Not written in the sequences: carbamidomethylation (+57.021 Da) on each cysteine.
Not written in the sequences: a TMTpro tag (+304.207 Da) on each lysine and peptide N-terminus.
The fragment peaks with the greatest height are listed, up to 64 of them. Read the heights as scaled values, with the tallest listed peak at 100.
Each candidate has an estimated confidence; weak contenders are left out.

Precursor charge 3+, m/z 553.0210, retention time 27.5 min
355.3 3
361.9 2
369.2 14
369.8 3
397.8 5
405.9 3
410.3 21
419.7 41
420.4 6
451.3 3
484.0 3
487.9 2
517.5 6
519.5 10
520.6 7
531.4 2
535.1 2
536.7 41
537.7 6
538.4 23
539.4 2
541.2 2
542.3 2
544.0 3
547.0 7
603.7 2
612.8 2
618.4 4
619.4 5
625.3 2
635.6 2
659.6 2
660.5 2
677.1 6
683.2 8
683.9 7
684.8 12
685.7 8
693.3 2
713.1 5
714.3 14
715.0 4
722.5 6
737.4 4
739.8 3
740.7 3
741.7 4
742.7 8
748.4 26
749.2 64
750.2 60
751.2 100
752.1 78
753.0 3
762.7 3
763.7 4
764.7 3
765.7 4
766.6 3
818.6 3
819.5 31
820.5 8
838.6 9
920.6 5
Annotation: [(451.3, "y1"), (538.4, "y2"), (625.3, "y3"), (722.5, "y4"), (819.5, "y5"), (410.3, "y5^2+"), (920.6, "y6"), (737.4, "b1"), (369.2, "b1^2+"), (838.6, "b2"), (419.7, "b2^2+"), (539.4, "y2 isotope"), (820.5, "y5 isotope")]
Proposed sequence: KTPPSSK
Assignment confidence: secure
Also possible: -
Modified residues: only the fixed ones
Share of listed intensity explained: 23%
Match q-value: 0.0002
Residues the ladder does not order: none

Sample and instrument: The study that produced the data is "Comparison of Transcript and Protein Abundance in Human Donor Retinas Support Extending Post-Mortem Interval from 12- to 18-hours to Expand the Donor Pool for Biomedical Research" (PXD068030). Species sampled: Homo sapiens. Retina punches were lysed in SDS/TEAB by bead beating and sonication, then S-Trap trypsin digested and TMTpro 16-plex labelled. The mixture was split into 20 online high-pH fractions, then run on low-pH 140-min RP LC on an Orbitrap Eclipse with SPS-MS3. Experimental condition: material: retina (macular punch inferior to fovea); mixed in multiplex: post-mortem interval 12 h and 18 h, 7 donors; fraction: high pH fraction 27% acetonitrile. Proteins were proteolysed with trypsin. Recorded with CID fragmentation (instrument: Orbitrap Eclipse). Fragment tolerance: 0.5 m/z.